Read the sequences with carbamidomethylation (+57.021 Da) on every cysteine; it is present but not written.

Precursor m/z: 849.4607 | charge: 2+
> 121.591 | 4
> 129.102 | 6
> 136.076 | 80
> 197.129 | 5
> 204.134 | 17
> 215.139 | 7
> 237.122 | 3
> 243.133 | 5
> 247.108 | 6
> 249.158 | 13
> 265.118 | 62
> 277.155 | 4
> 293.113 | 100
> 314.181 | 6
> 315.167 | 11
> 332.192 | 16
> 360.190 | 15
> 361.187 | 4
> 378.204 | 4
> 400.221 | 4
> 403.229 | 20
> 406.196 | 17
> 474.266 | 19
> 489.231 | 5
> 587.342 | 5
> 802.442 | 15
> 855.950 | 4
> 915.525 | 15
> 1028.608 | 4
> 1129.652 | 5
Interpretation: YEIYTIINTLAAQGK
Certainty: confident, 99%
Other candidates: n/a
Molecular formula: C78H124N18O24; Backbone bonds with an ion: 10 of 14; Measured neutral mass: 1696.907 Da; Order not fixed by the main ion series: Y1-E2, N8-L10, G14-K15
Fragment ions: 129.102 y1-H2O | 136.076 imm. Y | 197.129 int. TI-H2O | 204.134 y2 | 215.139 int. TI | 243.133 int. EI | 249.158 int. IY-CO | 265.118 a2 | 277.155 int. IY | 293.113 b2 | 314.181 y3-H2O | 315.167 y3-NH3 | 332.192 y3 | 378.204 a3 | 400.221 int. NTLA | 403.229 y4 | 406.196 b3 | 474.266 y5 | 802.442 y8 | 915.525 y9 | 1028.608 y10 | 1129.652 y11

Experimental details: Taxon: Microbacterium sp. LEw-1055. Sample conditions: strain: Viu22. The proteins were cleaved with trypsin. MS/MS acquired on Q Exactive HF.